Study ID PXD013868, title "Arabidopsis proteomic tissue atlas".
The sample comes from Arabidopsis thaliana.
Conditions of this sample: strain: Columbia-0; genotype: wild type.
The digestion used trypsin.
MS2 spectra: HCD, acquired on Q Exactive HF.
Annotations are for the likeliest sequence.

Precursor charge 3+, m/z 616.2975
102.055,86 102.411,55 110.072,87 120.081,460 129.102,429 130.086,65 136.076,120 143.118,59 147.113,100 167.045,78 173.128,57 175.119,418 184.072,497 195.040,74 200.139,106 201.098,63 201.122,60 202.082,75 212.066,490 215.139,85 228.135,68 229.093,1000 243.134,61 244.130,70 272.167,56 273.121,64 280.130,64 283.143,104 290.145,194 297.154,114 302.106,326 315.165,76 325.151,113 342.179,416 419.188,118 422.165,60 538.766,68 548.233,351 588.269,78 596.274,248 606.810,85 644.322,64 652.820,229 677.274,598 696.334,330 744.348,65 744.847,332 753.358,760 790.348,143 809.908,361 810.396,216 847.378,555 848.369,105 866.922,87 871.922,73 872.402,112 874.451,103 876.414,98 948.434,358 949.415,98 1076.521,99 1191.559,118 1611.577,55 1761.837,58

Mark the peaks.
y1 +R 175.119
y2 +D 290.145
y3 +E 419.188
y4 +E 548.233
y5 +E 677.274
y6 +L 790.348
y7 +G 847.378
y8 +T 948.434
y9 +K 1076.521
y9²⁺ 538.766
y10 +D 1191.559
y10²⁺ 596.274
y11²⁺ +L 652.820
y12²⁺ +S 696.334
y13²⁺ +N 753.358
y14²⁺ +L 809.908
y15²⁺ +N 866.922
b2 +NN 229.093
b3 +L 342.179
y2-NH3 273.121
y13-H2O²⁺ 744.348
y13-NH3²⁺ 744.847
b2-NH3 212.066
b3-NH3 325.151
a2 201.098
internal SL-CO 173.128
internal NS-H2O 184.072
internal NL-CO 200.139
internal SL 201.122
internal NS 202.082
internal LE-CO 215.139
internal NL 228.135
internal LE 243.134
internal DK 244.130
internal LNS-H2O 297.154
internal LNS 315.165
immonium E 102.055

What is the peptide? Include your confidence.
  NNLNSLDKTGLEEEDR, 0.99

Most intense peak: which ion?
Peak at m/z 229.093, assigned b2: the first 2 residues (NN), charge 1+.

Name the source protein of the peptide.
Exportin-T (PSD, Q7PC79), residues 397 to 412 (shared; other genes: 3).